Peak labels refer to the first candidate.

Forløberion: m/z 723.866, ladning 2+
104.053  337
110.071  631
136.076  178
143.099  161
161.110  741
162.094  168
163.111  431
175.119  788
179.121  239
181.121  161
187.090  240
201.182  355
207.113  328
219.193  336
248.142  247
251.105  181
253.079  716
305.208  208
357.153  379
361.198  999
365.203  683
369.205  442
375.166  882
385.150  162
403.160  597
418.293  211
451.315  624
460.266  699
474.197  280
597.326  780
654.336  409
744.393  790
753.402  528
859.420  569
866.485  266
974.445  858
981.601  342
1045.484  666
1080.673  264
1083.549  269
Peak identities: b4 753.402, b3 654.336, immonium M 104.053, b7 1083.549, b5 866.485, whole tag 305.208, y2 251.105, immonium Y 136.076
Putative peptide: (+304.21)-EGYVIC(+57.02)GIMT
Confidence: favoured
Measured neutral mass: 1445.717 Da

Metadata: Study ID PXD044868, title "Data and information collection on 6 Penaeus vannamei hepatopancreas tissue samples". The sample analysed here came from Penaeus vannamei. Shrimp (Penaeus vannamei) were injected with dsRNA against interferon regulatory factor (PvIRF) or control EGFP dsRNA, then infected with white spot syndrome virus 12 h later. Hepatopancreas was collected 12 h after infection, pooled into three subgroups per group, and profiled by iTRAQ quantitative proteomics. Hepatopancreas protein extraction, iTRAQ labelling of pooled subgroups (3 per group), LC-MS/MS on a Q Exactive HF. Conditions of this sample: material: hepatopancreas; treatment: white spot syndrome virus infection; time: 12 h post infection. Protease for the digest: trypsin. The spectra were recorded on Q Exactive HF.